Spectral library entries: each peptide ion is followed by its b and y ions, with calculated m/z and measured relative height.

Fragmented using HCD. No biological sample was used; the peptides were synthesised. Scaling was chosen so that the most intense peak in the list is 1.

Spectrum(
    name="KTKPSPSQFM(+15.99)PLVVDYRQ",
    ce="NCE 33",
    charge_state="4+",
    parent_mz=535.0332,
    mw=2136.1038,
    mass_to_charge=[147.076, 230.150, 303.178, 334.519, 340.672, 358.245, 363.711, 383.530, 415.881, 427.740, 466.241, 495.274, 501.274, 542.330, 574.792, 581.268, 623.318, 679.860, 680.336, 729.395, 779.405, 854.473, 892.489, 989.541, 1001.541, 1148.577],
    y=[0.33, 0.08, 0.03, 0.07, 0.05, 0.03, 0.01, 0.58, 0.02, 0.44, 0.80, 0.03, 0.87, 0.02, 1.00, 0.40, 0.12, 0.13, 0.61, 0.07, 0.55, 0.02, 0.02, 0.06, 0.02, 0.01],
    label=["y1", "b2", "y2", "b9(3+)", "y5(2+)", "b3", "b7(2+)", "b10(3+)", "b11(3+)", "b8(2+)", "y3", "y8(2+)", "b9(2+)", "b5", "b10(2+)", "y4", "b11(2+)", "b12(2+)", "y5", "b13(2+)", "y6", "b8", "y7", "y8", "b9", "b10"]
)

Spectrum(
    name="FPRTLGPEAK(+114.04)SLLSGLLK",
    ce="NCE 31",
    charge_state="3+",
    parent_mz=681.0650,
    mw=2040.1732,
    mass_to_charge=[147.113, 201.118, 245.128, 260.197, 373.281, 385.221, 401.230, 430.302, 449.743, 485.261, 502.277, 517.334, 536.840, 572.358, 606.330, 615.361, 630.419, 649.846, 672.383, 685.406, 706.388, 713.917, 743.503, 762.930, 806.446, 830.535, 834.957, 891.499, 898.478, 899.033, 947.560, 948.041, 969.515, 1072.672, 1143.710, 1211.653],
    y=[0.22, 0.08, 0.02, 0.14, 0.02, 0.02, 0.05, 0.10, 0.12, 0.08, 0.03, 0.29, 0.17, 0.18, 0.42, 0.18, 0.33, 0.17, 0.30, 0.13, 0.12, 0.07, 0.29, 0.10, 0.04, 1.00, 0.09, 0.14, 0.42, 0.04, 0.07, 0.12, 0.34, 0.13, 0.06, 0.03],
    label=["y1", "b3(2+)", "b2", "y2", "y3", "b7(2+)", "b3", "y4", "b8(2+)", "b9(2+)", "b4", "y5", "y9(2+)", "y10(2+)", "b10(2+)", "b5", "y6", "b11(2+)", "b6", "y12(2+)", "b12(2+)", "y13(2+)", "y7", "b13(2+)", "b14(2+)", "y8", "b15(2+)", "b16(2+)", "b8", "y16(2+)", "y17(2+)", "b17(2+)", "b9", "y9", "y10", "b10"]
)

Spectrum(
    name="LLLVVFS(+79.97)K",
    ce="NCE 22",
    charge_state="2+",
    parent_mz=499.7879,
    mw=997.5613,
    mass_to_charge=[227.175, 314.111, 340.259, 386.704, 439.328, 443.246, 461.180, 538.396, 560.248, 659.316, 772.400, 885.485],
    y=[0.85, 0.02, 0.24, 0.08, 0.10, 0.03, 0.06, 0.03, 0.25, 0.38, 1.00, 0.10],
    label=["b2", "y2", "b3", "y6(2+)", "b4", "y7(2+)", "y3", "b5", "y4", "y5", "y6", "y7"]
)

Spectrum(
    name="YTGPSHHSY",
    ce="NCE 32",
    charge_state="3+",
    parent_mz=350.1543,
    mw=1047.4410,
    mass_to_charge=[182.081, 265.118, 269.113, 272.119, 315.635, 322.145, 364.162, 392.672, 406.172, 443.196, 543.231, 630.263, 727.316, 784.337],
    y=[0.76, 0.05, 0.52, 0.03, 0.04, 0.18, 0.68, 0.52, 1.00, 0.07, 0.23, 0.56, 0.21, 0.12],
    label=["y1", "b2", "y2", "y4(2+)", "y5(2+)", "b6(2+)", "y6(2+)", "y7(2+)", "y3", "y8(2+)", "y4", "y5", "y6", "y7"]
)

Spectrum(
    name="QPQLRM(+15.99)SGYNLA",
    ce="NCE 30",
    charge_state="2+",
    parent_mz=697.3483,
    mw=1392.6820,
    mass_to_charge=[203.139, 226.119, 317.182, 354.177, 457.729, 467.261, 539.261, 596.282, 623.362, 633.319, 652.824, 770.398, 857.430, 914.451, 927.435, 1040.519, 1077.515, 1191.557],
    y=[0.17, 0.13, 0.05, 0.04, 0.09, 0.05, 0.14, 1.00, 0.05, 0.10, 0.49, 0.06, 0.06, 0.10, 0.08, 0.05, 0.24, 0.29],
    label=["y2", "b2", "y3", "b3", "b8(2+)", "b4", "b9(2+)", "b10(2+)", "b5", "y11(2+)", "b11(2+)", "b6", "b7", "b8", "y8", "y9", "b9", "b10"]
)